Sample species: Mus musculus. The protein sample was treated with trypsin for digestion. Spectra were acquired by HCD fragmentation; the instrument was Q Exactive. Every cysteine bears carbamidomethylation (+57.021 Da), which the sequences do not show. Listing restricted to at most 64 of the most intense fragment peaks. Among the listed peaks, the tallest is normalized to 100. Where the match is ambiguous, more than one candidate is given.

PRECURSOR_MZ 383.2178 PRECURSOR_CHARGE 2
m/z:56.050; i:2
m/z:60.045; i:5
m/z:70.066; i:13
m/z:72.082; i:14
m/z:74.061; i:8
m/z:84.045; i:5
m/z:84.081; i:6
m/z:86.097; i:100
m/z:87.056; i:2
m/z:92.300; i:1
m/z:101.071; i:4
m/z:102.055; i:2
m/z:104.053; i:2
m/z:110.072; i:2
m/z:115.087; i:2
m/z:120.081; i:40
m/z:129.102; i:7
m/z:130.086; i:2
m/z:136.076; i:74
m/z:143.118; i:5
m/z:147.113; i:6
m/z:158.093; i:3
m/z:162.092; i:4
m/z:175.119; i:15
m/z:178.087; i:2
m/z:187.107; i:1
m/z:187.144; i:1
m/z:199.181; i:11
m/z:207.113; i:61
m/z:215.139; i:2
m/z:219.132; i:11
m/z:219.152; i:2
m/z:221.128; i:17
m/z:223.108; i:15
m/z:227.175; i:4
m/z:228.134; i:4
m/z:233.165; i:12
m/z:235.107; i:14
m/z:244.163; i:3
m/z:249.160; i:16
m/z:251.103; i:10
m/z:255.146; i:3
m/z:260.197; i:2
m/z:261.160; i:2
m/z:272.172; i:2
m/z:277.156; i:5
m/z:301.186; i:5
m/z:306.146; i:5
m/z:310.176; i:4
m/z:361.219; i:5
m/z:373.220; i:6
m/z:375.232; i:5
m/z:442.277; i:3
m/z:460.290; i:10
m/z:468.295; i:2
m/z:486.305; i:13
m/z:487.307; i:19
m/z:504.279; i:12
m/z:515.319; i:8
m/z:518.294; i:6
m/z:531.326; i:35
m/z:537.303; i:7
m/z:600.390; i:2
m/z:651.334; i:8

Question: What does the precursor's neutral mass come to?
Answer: M = (m/z − 1.00728) × 2 = 764.421 Da.

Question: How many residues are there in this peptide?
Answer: 7 amino acid residues.

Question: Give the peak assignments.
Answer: 175.119 = y1 +R; 361.219 = y3 +SV; 460.290 = y4 +V; 531.326 = y5 +A; 235.107 = b2 +SF; 306.146 = b3 +A; 158.093 = y1-17; 442.277 = y4-18; 60.045 = a1; 207.113 = a2; 72.082 = Imm-V; 120.081 = Imm-F

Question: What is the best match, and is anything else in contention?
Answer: SFAVSVR (very likely, 90%)

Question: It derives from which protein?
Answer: Dolichyl pyrophosphate Man9GlcNAc2 alpha-1,3-glucosyltransferase (Alg6, Q3TAE8), residues 420 to 426.

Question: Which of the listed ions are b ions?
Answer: b2 and b3.

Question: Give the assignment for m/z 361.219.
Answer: The identity of the m/z 361.219 peak is y3: the last 3 residues (SVR), charge 1+.

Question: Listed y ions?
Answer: y1, y3, y4 and y5.